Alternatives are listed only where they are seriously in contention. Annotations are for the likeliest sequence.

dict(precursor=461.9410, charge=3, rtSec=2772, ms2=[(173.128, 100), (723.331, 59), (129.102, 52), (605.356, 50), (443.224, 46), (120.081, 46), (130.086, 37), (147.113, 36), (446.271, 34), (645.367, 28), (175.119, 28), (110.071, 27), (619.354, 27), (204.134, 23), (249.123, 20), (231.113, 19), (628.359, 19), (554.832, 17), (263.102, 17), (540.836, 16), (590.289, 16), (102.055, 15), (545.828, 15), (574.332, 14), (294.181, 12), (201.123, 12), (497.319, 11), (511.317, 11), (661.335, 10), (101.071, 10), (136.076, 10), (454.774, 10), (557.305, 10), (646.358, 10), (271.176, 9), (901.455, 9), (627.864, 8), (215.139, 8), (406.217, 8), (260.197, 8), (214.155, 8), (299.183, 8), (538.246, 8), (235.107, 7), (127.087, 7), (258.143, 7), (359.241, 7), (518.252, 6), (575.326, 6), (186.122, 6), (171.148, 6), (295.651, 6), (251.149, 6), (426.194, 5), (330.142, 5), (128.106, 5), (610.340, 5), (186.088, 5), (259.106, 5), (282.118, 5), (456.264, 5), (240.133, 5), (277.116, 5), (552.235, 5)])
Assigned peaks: y(1) +K at 147.11 | b(4)++ at 299.18 | b(7)++ +PLT at 454.77 | b(8)++ +L at 511.32 | b(9)++ +S at 554.83 | b(10)++ +E at 619.35 | y(1)-H2O at 129.10 | y(1)-NH3 at 130.09 | y(2)-H2O at 258.14 | b(9)-H2O++ at 545.83 | p-NH3+++ at 456.26 | Imm-E at 102.06
Sequences that fit:
* [Carbamidomethyl]-RLNRPLTLSEK [65%]
Measured neutral mass: 1382.801 Da

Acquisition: Sample organism: Mus musculus. Conditions of this sample: genotype: wild type. Protein cleavage by trypsin. MS/MS on Q Exactive Plus, fragmentation by HCD.